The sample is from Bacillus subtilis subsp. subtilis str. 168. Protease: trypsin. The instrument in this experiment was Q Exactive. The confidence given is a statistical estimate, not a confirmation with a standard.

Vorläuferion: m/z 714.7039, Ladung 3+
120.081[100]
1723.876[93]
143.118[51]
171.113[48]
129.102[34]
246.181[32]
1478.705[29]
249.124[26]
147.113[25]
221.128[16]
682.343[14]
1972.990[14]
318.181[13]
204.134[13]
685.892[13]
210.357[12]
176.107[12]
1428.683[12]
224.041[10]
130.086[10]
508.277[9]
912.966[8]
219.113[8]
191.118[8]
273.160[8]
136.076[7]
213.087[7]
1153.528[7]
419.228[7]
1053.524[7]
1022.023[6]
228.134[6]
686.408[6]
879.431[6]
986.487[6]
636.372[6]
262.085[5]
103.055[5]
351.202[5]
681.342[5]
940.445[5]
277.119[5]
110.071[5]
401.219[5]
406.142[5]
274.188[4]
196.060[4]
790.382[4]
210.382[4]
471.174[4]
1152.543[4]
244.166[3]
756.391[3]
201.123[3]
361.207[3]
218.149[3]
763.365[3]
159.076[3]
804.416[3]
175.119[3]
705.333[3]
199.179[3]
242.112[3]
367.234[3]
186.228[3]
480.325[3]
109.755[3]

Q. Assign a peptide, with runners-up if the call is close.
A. VAFTPDEEIGRGPHKFDVK
Match confidence: 99%
Alternative assignments: none

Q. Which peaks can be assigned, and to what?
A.
ion	m/z
y1	147.113
y2	246.181
y3	361.207
y4	508.277
y5	636.372
y15	1723.876
y16²⁺	912.966
y18²⁺	1022.023
b2	171.113
b3	318.181
b4	419.228
y1-H2O	129.102
y1-NH3	130.086
b4-H2O	401.219
b17-NH3²⁺	940.445
a2	143.118
AF-CO internal	191.118
PD internal	213.087
AF internal	219.113
FT-CO internal	221.128
FT internal	249.124
PDEE internal	471.174
imm(H)	110.071
imm(F)	120.081